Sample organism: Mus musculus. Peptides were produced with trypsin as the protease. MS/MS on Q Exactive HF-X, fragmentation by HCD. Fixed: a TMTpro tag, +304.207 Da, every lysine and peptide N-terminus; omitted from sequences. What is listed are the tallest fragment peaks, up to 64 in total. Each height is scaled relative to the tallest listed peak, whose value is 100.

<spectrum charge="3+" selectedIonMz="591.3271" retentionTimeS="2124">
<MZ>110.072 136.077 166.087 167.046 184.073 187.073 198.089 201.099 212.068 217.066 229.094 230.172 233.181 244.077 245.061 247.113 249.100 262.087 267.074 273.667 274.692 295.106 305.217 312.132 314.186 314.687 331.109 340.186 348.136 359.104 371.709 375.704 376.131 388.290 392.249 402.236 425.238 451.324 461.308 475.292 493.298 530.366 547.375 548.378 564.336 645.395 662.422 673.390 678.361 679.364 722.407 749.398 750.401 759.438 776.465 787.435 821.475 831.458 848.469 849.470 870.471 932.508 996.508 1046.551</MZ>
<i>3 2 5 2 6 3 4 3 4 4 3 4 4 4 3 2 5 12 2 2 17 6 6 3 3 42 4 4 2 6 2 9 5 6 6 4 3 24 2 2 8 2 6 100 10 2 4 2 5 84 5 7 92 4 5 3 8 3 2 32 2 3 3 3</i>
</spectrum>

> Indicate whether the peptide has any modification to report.
Yes. Modification(s): oxidation on M7.

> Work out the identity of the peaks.
y2 548.378 | b5 750.401 | b4 679.364 | b6 849.470 | y1 451.324 | y2²⁺ 274.692 | int. M[+15.9949]N 262.087 | b3 564.336 | b2 493.298 | a6 821.475 | b1 392.249 | intact tag 305.217 | a5 722.407 | y4 776.465 | int. M[+15.9949]NN 376.131 | y3 662.422 | y4-NH3 759.438 | b7 996.508 | b7-CH4SO 932.508 | int. NN 229.094 | int. AD 187.073 | b8-CH4SO 1046.551 | int. NN-CO 201.099 | b6-H2O 831.458 | int. VM[+15.9949] 247.113 | b2-H2O 475.292 | y2-H2O 530.366 | y3-NH3 645.395

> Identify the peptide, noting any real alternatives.
STADAVM[+15.9949]NNPK
Conf.: 0.99
Other possibilities: n/a

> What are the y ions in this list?
y1, y2, y3 and y4.

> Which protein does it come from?
Hemoglobin subunit beta (HBB, P02070, Bos taurus), residues 48 to 58.

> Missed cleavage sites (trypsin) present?
No, none.

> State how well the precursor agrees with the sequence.
The calculated m/z is 591.3217, so the error is +9.2 ppm.